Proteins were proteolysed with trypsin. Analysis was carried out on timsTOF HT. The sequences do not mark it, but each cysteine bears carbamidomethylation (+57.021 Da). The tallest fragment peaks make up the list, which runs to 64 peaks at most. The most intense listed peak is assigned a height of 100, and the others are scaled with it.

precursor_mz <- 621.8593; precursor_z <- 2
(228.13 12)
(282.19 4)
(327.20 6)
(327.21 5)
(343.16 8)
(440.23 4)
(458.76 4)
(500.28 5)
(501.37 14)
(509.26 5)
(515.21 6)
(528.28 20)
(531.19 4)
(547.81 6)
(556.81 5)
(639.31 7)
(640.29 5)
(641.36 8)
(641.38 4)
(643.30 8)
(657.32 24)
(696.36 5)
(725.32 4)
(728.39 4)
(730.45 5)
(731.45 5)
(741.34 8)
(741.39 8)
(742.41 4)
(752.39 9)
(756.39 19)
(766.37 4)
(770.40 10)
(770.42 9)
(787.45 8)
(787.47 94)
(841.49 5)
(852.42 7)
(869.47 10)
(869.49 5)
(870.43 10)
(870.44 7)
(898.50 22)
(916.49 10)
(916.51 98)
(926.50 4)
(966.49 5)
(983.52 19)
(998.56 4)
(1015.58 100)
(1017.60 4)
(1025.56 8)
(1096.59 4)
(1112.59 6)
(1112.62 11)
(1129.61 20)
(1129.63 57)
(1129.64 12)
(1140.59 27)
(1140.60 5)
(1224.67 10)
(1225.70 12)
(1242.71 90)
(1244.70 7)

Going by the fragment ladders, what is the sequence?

Charge 2+ and m/z 621.8593 put the neutral mass of the precursor at 1241.704 Da.

y-ion series, C-terminus onward, starting at 19.018 (water plus a proton):
y? 501.37: +482.35 = residues not identified by this step
y? 730.45: +229.08 = a gap consistent with D + N
y? 787.47: +57.02 = G
y? 916.51: +129.04 = E
y? 1015.58: +99.07 = V
y? 1129.63: +114.05 = N
From the last y ion to the whole peptide (MH+): 113.08 = L/I

From a start of one proton (1.007), the b ions read from the N-terminal end:
b2 228.13: +227.12 = a gap consistent with A + R, or L/I + N, or Q + V
b3 327.20: +99.07 = V
b? 870.43: +543.23 = residues not identified by this step
b? 983.52: +113.09 = L/I
b? 1096.59: +113.07 = L/I
Spacing between the final b ion and MH+ minus water: 128.11 = K

Joining the ladders at b 870.43 and y 501.37: 128.08 = K

Partial sequence: LNVEG{229.08}KLLK. Leu and Ile weigh the same, so both are written L.

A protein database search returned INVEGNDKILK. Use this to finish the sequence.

229.08 = ND (calculated 229.070)
Its calculated mass is 1241.698 Da, and the precursor gives 1241.704.

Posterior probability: 99%
Labelled peaks:
* 501.37 = y4
* 730.45 = y6
* 787.47 = y7
* 916.51 = y8
* 458.76 = y8^2
* 1015.58 = y9
* 1129.63 = y10
* 228.13 = b2
* 327.20 = b3
* 870.43 = b8
* 983.52 = b9
* 1096.59 = b10
* 898.50 = y8-H2O
* 998.56 = y9-NH3
* 1112.59 = y10-NH3
* 725.32 = b7-NH3
* 852.42 = b8-H2O
* 966.49 = b9-NH3
* 1242.71 = parent
* 343.16 = internal NVE